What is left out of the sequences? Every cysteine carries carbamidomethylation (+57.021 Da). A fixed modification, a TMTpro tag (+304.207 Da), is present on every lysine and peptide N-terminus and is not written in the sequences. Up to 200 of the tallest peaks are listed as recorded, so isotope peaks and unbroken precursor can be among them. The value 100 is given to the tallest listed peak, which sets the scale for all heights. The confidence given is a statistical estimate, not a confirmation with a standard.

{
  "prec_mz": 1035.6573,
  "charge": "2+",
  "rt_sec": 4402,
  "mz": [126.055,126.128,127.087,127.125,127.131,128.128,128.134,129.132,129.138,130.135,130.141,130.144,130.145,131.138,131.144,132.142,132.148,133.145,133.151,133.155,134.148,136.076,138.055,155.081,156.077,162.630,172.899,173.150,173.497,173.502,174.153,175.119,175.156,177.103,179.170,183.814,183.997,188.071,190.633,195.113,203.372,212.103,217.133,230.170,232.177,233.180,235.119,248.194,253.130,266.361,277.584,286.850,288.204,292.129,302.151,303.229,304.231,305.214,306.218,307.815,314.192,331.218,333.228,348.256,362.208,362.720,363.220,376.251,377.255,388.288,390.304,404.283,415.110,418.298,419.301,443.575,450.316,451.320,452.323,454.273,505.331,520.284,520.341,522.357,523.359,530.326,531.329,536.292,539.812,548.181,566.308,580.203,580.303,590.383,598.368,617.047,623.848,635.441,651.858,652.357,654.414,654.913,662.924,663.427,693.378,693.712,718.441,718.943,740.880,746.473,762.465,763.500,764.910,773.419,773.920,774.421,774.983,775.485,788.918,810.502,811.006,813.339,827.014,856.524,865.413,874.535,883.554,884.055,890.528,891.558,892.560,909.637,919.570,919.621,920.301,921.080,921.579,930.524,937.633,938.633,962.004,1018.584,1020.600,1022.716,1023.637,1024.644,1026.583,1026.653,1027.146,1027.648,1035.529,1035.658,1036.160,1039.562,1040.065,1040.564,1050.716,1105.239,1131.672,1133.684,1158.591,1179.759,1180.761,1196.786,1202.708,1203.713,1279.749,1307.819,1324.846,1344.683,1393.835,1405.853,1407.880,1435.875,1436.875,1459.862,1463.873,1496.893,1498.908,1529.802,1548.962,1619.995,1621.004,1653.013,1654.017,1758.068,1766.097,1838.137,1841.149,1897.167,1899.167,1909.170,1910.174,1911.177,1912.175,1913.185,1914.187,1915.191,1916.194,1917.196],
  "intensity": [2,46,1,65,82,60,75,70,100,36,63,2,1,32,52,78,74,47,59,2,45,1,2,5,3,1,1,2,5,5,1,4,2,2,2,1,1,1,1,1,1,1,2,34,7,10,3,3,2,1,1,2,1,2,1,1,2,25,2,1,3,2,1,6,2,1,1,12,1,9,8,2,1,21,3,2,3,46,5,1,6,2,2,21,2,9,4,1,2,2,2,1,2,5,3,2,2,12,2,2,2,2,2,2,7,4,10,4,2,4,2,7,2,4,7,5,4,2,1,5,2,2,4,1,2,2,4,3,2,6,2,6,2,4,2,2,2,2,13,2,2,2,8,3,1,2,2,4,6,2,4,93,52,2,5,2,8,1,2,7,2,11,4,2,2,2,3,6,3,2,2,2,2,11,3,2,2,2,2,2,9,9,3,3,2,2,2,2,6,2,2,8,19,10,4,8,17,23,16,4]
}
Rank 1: ISKLEQQLAK - 99%
Intensity explained: 77% | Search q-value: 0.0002 | Protein's organism: Rattus norvegicus | Order not fixed by the main ion series: none
Peak labels:
126.128: tag reporter
127.125: tag reporter
127.131: tag reporter
128.128: tag reporter
128.134: tag reporter
129.132: tag reporter
129.138: tag reporter
130.135: tag reporter
130.141: tag reporter
130.144: tag reporter
130.145: tag reporter
131.138: tag reporter
131.144: tag reporter
132.142: tag reporter
132.148: tag reporter
133.145: tag reporter
133.151: tag reporter
133.155: tag reporter
134.148: tag reporter
305.214: whole tag
306.218: whole tag isotope
390.304: a1
418.298: b1
419.301: b1 isotope
451.320: y1
452.323: y1 isotope
505.331: b2
520.341: int(SK)
522.357: y2
523.359: y2 isotope
590.383: b5++
635.441: y3
654.414: b6++
654.913: b6++ isotope
718.441: b7++
718.943: b7++ isotope
746.473: y4-NH3
762.465: int(SKLE)
763.500: y4
774.983: b8++
775.485: b8++ isotope
810.502: b9++
811.006: b9++ isotope
827.014: y9++
874.535: y5-NH3
891.558: y5
892.560: y5 isotope
909.637: a3
919.621: b3-H2O
937.633: b3
938.633: b3 isotope
1020.600: y6
1022.716: a4
1026.653: parent-H2O++
1027.146: parent-NH3++
1027.648: parent-NH3++ isotope
1035.658: parent++
1036.160: parent++ isotope
1050.716: b4
1133.684: y7
1179.759: b5
1180.761: b5 isotope
1307.819: b6
1407.880: a7
1435.875: b7
1436.875: b7 isotope
1548.962: b8
1619.995: b9
1621.004: b9 isotope
1653.013: y9
1654.017: y9 isotope

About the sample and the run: The origin of the sample is Rattus norvegicus. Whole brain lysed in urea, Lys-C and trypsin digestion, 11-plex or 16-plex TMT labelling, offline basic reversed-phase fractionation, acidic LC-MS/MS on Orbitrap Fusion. The sample: material: whole brain. Enzyme used for proteolysis: trypsin. Run on Orbitrap Fusion, fragmented with HCD.